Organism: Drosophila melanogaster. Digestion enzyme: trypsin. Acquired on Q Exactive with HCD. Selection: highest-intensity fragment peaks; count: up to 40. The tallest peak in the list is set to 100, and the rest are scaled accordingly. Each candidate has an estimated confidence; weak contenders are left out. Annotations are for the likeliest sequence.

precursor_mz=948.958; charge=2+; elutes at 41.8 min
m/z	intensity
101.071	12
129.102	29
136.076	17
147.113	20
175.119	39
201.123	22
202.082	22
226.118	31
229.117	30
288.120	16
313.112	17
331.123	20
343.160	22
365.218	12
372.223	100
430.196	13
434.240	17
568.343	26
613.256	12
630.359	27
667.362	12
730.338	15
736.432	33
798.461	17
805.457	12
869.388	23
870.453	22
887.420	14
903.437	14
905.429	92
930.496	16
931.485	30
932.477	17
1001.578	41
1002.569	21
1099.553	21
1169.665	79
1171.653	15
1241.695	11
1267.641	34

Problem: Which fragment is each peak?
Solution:
- y1 +K, 147.113
- y3 +PQ, 372.223
- y5 +PV, 568.343
- y7 +PA, 736.432
- y8 +S(ph), 903.437
- y10 +PV, 1099.553
- y12 +PA, 1267.641
- b2 +VE, 229.117
- b3 +N, 343.160
- b4 +S, 430.196
- y1-H2O, 129.102
- y8-H3PO4, 805.457
- y10-H3PO4, 1001.578
- y12-H3PO4, 1169.665
- a2, 201.123
- internal NS, 202.082
- internal PQ, 226.118
- internal SEA, 288.120
- internal ENS-H2O, 313.112
- internal ENS, 331.123
- internal PAPV, 365.218
- immonium Q, 101.071

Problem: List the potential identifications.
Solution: VENSEAPAPVS(ph)PAPVPQK 99%

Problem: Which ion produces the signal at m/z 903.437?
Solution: The peak at m/z 903.437 belongs to y8, i.e. the last 8 residues (SPAPVPQK), charge 1+.